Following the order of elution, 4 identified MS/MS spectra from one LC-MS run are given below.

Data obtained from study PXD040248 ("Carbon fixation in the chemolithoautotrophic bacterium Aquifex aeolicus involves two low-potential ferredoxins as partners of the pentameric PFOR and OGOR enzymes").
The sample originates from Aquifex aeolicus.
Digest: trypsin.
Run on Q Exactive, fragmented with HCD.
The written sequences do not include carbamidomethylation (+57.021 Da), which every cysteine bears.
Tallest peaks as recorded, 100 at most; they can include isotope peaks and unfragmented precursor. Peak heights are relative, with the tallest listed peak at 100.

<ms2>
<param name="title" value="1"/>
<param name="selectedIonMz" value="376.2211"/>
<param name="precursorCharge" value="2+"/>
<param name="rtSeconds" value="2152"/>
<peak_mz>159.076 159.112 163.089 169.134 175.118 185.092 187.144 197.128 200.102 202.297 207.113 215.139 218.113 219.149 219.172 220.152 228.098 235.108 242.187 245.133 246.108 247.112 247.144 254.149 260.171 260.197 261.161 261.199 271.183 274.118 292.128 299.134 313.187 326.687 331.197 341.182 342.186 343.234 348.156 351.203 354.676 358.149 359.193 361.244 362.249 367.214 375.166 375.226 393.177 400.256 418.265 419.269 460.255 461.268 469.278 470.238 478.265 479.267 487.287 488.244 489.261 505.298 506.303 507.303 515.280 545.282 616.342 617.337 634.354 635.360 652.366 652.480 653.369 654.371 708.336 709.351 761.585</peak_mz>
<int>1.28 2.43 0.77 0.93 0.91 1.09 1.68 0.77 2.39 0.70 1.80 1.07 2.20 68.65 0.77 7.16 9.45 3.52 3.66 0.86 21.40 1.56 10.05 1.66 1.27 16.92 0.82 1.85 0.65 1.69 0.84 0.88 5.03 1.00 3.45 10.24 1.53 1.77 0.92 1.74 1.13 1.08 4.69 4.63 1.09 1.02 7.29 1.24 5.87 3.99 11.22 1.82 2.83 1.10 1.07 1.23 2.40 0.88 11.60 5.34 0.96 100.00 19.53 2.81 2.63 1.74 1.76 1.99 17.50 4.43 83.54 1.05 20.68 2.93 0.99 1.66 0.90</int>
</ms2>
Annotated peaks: 260.197 (y2+), 361.244 (y3+), 418.265 (y4+), 505.298 (y5+), 652.366 (y6+), 326.687 (y6++), 247.144 (b2+), 242.187 (y2-H2O+), 343.234 (y3-H2O+), 400.256 (y4-H2O+), 487.287 (y5-H2O+), 634.354 (y6-H2O+), 219.149 (a2+), 367.214 (parent-H2O++), 159.076 (int. GT), 187.144 (int. TL-CO), 197.128 (int. TL-H2O), 207.113 (int. FS-CO), 215.139 (int. TL), 228.098 (int. SGT-H2O), 235.108 (int. FS), 246.108 (int. SGT), 274.118 (int. FSG-H2O), 292.128 (int. FSG), 359.193 (int. SGTL), 393.177 (int. FSGT), 220.152 (a2+ isotope), 247.112 (int. SGT isotope), 261.199 (y2+ isotope), 362.249 (y3+ isotope), 419.269 (y4+ isotope), 506.303 (y5+ isotope), 507.303 (y5+ 2nd isotope), 635.360 (y6-H2O+ isotope), 653.369 (y6+ isotope), 654.371 (y6+ 2nd isotope)
Likeliest peptide: VFSGTLK
ID confidence: 0.99
Backbone bonds with an ion: 5 of 6 | Protein's organism: Aquifex aeolicus

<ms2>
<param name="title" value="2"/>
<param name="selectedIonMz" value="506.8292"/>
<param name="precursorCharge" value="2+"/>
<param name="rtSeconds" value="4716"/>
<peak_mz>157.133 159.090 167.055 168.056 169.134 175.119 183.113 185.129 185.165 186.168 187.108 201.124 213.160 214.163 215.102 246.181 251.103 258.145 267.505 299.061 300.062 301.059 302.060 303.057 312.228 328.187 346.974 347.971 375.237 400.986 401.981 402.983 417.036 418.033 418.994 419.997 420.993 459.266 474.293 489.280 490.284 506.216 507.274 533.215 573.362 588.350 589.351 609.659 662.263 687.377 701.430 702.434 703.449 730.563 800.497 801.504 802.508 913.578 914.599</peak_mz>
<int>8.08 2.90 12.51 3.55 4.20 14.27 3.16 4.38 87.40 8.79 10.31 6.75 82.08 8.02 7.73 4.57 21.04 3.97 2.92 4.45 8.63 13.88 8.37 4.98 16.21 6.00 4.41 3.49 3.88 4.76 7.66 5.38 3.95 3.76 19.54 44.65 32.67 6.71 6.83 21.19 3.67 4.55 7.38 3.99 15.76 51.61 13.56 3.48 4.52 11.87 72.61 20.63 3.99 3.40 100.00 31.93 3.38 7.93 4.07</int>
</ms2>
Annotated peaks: 175.119 (y1+), 375.237 (y3+), 489.280 (y4+), 588.350 (y5+), 701.430 (y6+), 800.497 (y7+), 913.578 (y8+), 213.160 (b2+), 312.228 (b3+), 185.165 (a2+), 183.113 (int. TV-H2O), 201.124 (int. TV), 186.168 (a2+ isotope), 214.163 (b2+ isotope), 490.284 (y4+ isotope), 589.351 (y5+ isotope), 702.434 (y6+ isotope), 801.504 (y7+ isotope), 802.508 (y7+ 2nd isotope)
Likeliest peptide: VLVIVNTVR
ID confidence: 0.99
Backbone bonds with an ion: 7 of 8 | Protein's organism: Aquifex aeolicus

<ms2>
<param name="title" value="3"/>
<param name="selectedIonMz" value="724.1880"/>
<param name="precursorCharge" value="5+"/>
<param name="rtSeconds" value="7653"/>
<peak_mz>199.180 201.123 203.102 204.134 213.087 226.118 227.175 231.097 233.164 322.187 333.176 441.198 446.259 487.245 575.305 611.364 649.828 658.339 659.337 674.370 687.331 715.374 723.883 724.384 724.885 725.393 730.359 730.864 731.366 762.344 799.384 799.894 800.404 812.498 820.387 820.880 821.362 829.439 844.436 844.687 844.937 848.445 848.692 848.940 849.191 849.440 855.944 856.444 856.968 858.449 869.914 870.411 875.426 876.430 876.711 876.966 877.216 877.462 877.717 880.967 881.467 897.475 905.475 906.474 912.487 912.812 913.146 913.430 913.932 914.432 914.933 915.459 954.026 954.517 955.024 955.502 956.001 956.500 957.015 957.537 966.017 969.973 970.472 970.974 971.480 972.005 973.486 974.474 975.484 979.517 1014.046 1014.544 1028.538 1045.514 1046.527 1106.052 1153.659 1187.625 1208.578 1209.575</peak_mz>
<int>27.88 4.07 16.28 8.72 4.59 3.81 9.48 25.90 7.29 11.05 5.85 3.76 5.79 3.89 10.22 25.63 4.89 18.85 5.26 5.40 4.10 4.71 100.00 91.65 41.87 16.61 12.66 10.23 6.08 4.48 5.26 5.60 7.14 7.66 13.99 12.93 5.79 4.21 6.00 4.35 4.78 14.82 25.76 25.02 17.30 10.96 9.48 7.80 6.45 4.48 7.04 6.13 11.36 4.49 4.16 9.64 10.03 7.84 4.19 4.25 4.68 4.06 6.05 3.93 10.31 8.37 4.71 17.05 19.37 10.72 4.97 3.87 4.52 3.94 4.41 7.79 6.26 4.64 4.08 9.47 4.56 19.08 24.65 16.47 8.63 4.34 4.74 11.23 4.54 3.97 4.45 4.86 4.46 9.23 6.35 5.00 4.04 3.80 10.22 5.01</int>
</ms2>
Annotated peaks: 204.134 (y2+), 333.176 (y3+), 446.259 (y4+), 575.305 (y5+), 674.370 (y6+), 974.474 (y9+), 1045.514 (y10+), 1208.578 (y11+), 855.944 (y15++), 905.475 (y16++), 227.175 (b2+), 954.026 (b18++), 199.180 (a2+), 856.444 (y15++ isotope), 975.484 (y9+ isotope), 1046.527 (y10+ isotope), 1209.575 (y11+ isotope)
Likeliest peptide: LLDNGELKPLSVKEGDVVLFNKYAGNEVEIEGK
ID confidence: 0.90
Backbone bonds with an ion: 11 of 32 | Protein's organism: Aquifex aeolicus

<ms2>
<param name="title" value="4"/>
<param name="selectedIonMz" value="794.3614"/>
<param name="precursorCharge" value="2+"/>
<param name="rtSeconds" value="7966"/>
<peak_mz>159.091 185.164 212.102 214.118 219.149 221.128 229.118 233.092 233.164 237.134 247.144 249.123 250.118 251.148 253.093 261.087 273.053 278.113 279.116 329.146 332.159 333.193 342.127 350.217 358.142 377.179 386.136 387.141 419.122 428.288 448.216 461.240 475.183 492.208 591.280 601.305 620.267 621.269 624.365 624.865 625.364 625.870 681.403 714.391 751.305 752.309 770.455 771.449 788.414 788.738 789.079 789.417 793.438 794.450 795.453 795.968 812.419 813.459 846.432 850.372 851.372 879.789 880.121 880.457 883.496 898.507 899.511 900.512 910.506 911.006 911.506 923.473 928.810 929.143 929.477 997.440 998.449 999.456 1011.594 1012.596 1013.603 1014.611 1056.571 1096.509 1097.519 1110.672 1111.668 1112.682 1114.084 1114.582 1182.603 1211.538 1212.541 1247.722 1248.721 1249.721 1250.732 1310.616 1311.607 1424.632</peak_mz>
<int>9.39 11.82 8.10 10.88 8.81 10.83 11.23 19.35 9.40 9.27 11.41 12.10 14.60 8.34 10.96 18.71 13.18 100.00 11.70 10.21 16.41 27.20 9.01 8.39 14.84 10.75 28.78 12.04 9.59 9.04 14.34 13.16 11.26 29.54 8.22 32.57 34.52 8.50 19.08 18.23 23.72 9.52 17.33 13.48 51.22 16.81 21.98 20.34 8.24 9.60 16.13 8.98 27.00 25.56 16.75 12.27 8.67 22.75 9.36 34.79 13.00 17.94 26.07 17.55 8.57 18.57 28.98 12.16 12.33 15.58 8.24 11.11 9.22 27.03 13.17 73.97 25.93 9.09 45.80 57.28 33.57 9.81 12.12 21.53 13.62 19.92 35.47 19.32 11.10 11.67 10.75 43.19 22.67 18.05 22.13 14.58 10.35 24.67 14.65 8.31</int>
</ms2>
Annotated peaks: 333.193 (y2+), 448.216 (y3+), 620.267 (y5+), 751.305 (y6+), 850.372 (y7+), 997.440 (y8+), 1096.509 (y9+), 1211.538 (y10+), 1310.616 (y11+), 1424.632 (y12+), 278.113 (b2+), 377.179 (b3+), 492.208 (b4+), 591.280 (b5+), 261.087 (b2-NH3+), 475.183 (b4-NH3+), 250.118 (a2+), 329.146 (int. NVD), 419.122 (int. MGDD), 461.240 (int. VDVF), 159.091 (W immonium), 279.116 (b2+ isotope), 621.269 (y5+ isotope), 752.309 (y6+ isotope), 851.372 (y7+ isotope), 998.449 (y8+ isotope), 999.456 (y8+ 2nd isotope), 1097.519 (y9+ isotope), 1212.541 (y10+ isotope)
Likeliest peptide: YNVDVFVMGDDWK
ID confidence: 0.99
Backbone bonds with an ion: 10 of 12 | Protein's organism: Aquifex aeolicus